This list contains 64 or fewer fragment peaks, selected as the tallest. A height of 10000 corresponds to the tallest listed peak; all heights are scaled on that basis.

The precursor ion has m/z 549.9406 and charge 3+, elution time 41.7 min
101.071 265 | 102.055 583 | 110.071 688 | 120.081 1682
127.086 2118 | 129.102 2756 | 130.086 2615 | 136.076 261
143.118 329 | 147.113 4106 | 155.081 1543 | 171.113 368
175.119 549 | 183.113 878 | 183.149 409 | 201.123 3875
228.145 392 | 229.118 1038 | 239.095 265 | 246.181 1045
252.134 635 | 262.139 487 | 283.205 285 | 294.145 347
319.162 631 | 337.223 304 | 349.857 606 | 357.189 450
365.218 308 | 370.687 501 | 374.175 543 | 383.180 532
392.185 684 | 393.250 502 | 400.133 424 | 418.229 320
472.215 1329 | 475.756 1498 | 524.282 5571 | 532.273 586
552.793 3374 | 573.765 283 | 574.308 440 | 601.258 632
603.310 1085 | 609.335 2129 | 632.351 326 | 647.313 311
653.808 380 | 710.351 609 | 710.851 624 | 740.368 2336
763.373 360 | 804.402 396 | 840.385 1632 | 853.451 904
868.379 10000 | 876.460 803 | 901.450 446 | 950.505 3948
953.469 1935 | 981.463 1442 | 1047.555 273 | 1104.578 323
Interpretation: DLLFRDDTKC[+47.9847]FVK - good, 85%
Mods: trioxidation on C10
Elemental formula: C72H114N18O24S
Calculated monoisotopic mass: 1646.7974 Da
Precursor error: +1.6 ppm
Backbone bonds with an ion: 6 of 12
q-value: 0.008
From protein: Serotransferrin (Tf, Q921I1)
Protein positions: 646-658
Observed mass: 1646.800 Da
Order taken from the database: D1-L2, F4-K9
Marked peaks:
147.113,y1
246.181,y2
393.250,y3
653.808,y10^2+
710.351,y11^2+
229.118,b2
1104.578,b9
552.793,b9^2+
129.102,y1-H2O
130.086,y1-NH3
201.123,a2
120.081,imm(F)
710.851,y11^2+ isotope

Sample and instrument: Sample origin: Mus musculus. Experimental condition: material: blood plasma. Digestion was done with trypsin. Tandem mass spectra were obtained by HCD.